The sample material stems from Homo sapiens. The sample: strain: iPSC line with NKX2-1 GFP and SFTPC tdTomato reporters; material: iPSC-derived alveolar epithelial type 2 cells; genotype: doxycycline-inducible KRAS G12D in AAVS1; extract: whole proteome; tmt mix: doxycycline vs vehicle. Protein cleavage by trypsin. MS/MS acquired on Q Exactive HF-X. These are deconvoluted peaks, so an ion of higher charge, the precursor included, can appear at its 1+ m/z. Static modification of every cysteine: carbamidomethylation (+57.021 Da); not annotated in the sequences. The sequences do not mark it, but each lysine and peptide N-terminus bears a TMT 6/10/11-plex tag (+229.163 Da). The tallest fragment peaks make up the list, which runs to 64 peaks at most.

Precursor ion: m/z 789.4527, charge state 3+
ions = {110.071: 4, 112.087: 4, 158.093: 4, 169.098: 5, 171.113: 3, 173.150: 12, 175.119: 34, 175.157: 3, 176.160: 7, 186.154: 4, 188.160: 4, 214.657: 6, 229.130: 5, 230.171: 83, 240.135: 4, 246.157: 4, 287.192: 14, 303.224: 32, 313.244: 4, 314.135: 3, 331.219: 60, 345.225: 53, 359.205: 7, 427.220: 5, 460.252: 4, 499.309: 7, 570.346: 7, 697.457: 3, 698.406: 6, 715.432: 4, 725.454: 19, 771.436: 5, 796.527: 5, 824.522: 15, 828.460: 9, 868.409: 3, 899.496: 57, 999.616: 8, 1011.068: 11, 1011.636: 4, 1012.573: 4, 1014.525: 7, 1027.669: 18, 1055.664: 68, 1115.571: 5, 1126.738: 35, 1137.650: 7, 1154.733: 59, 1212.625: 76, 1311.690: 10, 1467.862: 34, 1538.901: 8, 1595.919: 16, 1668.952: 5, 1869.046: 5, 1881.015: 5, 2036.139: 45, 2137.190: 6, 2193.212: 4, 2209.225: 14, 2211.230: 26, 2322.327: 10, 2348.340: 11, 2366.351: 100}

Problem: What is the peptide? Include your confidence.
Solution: {"TPAAQKVPTDAGPTLDVAR": "almost certain"}

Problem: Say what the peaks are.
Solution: 112.087 -> Imm-R-NH3, 158.093 -> y1-NH3, 169.098 -> internal PA, 171.113 -> internal VA, 175.119 -> y1, 229.130 -> y2-NH3, 230.171 -> intact tag, 240.135 -> internal PAA, 246.157 -> y2, 303.224 -> a1, 314.135 -> internal PTD, 331.219 -> b1, 345.225 -> y3, 427.220 -> internal PTLD, 460.252 -> y4, 499.309 -> b3, 570.346 -> b4, 698.406 -> b5, 725.454 -> internal PAAQK, 771.436 -> y7, 824.522 -> internal PAAQKV, 828.460 -> y8, 899.496 -> y9, 1014.525 -> y10, 1027.669 -> a6, 1055.664 -> b6, 1115.571 -> y11, 1126.738 -> a7, 1154.733 -> b7, 1212.625 -> y12, 1311.690 -> y13, 1467.862 -> b10, 1538.901 -> b11, 1595.919 -> b12, 1668.952 -> y14, 2036.139 -> y18, 2366.351 -> parent

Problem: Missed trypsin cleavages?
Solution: 1, after K6.

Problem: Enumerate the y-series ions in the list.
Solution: y1, y2, y3, y4, y7, y8, y9, y10, y11, y12, y13, y14 and y18.

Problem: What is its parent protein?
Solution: Protein NYNRIN (NYNRIN, Q9P2P1), residues 680 to 698.

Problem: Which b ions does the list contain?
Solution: b1, b3, b4, b5, b6, b7, b10, b11 and b12.